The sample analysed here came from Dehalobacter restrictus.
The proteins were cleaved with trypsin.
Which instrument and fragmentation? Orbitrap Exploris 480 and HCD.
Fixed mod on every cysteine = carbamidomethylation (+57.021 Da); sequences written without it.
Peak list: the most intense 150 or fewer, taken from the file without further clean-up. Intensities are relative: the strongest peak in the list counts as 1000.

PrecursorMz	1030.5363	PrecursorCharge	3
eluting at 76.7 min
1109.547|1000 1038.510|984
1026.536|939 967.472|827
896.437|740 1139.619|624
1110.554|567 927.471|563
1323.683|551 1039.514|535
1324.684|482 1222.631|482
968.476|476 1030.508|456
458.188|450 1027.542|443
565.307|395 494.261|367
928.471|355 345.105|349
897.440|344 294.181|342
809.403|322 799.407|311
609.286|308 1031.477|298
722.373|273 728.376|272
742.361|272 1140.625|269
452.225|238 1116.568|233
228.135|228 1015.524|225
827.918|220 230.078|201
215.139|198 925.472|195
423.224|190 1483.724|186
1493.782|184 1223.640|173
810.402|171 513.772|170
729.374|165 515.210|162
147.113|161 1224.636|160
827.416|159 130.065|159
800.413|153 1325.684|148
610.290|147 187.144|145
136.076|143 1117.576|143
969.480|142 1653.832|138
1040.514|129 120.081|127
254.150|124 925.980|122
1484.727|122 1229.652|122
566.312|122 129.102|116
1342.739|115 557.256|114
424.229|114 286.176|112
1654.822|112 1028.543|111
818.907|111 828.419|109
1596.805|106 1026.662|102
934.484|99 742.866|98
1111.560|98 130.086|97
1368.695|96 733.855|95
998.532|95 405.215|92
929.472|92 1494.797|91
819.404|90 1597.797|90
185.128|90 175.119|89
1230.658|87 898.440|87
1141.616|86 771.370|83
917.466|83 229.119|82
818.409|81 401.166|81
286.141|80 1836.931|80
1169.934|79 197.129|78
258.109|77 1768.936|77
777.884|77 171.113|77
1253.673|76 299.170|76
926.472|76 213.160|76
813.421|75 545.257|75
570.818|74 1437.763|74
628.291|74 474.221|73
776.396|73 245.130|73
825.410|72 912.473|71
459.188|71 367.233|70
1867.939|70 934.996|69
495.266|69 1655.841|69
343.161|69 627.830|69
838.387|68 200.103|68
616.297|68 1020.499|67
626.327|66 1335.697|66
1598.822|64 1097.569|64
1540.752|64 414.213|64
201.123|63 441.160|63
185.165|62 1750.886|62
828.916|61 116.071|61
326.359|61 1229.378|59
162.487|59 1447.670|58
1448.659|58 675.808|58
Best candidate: SLNHIYAQVINDDLGITLAAASSLDAEFK
Assignment confidence: confident
PTMs: none | Molecular formula: C137H217N35O46 | Mass error: +5.0 ppm | Backbone bonds with an ion: 26 of 28 | From protein: Large ribosomal subunit protein uL18 (rplR, A0A857DGK0) | Location: 36-64 | Observed mass: 3088.587 Da | Order not fixed by the main ion series: S1-L2, N3-H4
Peaks accounted for:
| m/z | ion |
|---|---|
| 120.08 | Imm-F |
| 129.10 | y1-H2O |
| 130.09 | y1-NH3 |
| 136.08 | Imm-Y |
| 147.11 | y1 |
| 171.11 | int(LG) |
| 185.13 | int(LA) |
| 185.17 | int(VI-CO) |
| 187.14 | int(IT-CO) |
| 197.13 | int(IT-H2O) |
| 200.10 | int(AQ) |
| 201.12 | b2 |
| 213.16 | int(VI) |
| 215.14 | int(IT) |
| 228.14 | int(LN) |
| 229.12 | int(DL) |
| 230.08 | int(ND) |
| 286.14 | int(DLG) |
| 286.18 | int(TLA) |
| 294.18 | y2 |
| 299.17 | int(AQV) |
| 343.16 | int(IND) |
| 345.11 | int(NDD) |
| 401.17 | int(DDLG) |
| 405.22 | y3-H2O |
| 414.21 | int(HIY) |
| 423.22 | y3 |
| 424.23 | a4 |
| 452.23 | b4 |
| 458.19 | int(INDD) |
| 459.19 | int(INDD) isotope |
| 494.26 | y4 |
| 495.27 | y4 isotope |
| 513.77 | b9^2 |
| 565.31 | b5 |
| 566.31 | b5 isotope |
| 609.29 | y5 |
| 610.29 | y5 isotope |
| 722.37 | y6 |
| 728.38 | b6 |
| 729.37 | b6 isotope |
| 733.86 | b13-NH3^2 |
| 742.36 | b13^2 |
| 742.87 | b13^2 isotope |
| 799.41 | b7 |
| 800.41 | b7 isotope |
| 809.40 | y7 |
| 810.40 | y7 isotope |
| 818.41 | b15-H2O^2 |
| 818.91 | b15-NH3^2 |
| 819.40 | b15-NH3^2 isotope |
| 827.42 | b15^2 |
| 827.92 | b15^2 isotope |
| 828.42 | b15^2 2nd isotope |
| 828.92 | b15^2 3rd isotope |
| 896.44 | y8 |
| 897.44 | y8 isotope |
| 898.44 | y8 2nd isotope |
| 925.47 | b17-H2O^2 |
| 925.98 | b17-H2O^2 isotope |
| 927.47 | b8 |
| 928.47 | b8 isotope |
| 929.47 | b8 2nd isotope |
| 934.48 | b17^2 |
| 967.47 | y9 |
| 968.48 | y9 isotope |
| 969.48 | y9 2nd isotope |
| 1020.50 | y10-H2O |
| 1026.54 | b9 |
| 1027.54 | b9 isotope |
| 1028.54 | b9 2nd isotope |
| 1038.51 | y10 |
| 1039.51 | y10 isotope |
| 1040.51 | y10 2nd isotope |
| 1097.57 | b21^2 |
| 1109.55 | y11 |
| 1110.55 | y11 isotope |
| 1111.56 | y11 2nd isotope |
| 1139.62 | b10 |
| 1140.63 | b10 isotope |
| 1222.63 | y12 |
| 1223.64 | y12 isotope |
| 1224.64 | y12 2nd isotope |
| 1253.67 | b11 |
| 1323.68 | y13 |
| 1324.68 | y13 isotope |
| 1325.68 | y13 2nd isotope |
| 1368.70 | b12 |
| 1483.72 | b13 |
| 1484.73 | b13 isotope |
| 1493.78 | y15 |
| 1494.80 | y15 isotope |
| 1596.81 | b14 |
| 1597.80 | b14 isotope |
| 1653.83 | b15 |
| 1654.82 | b15 isotope |
| 1836.93 | y18 |
| 1867.94 | b17 |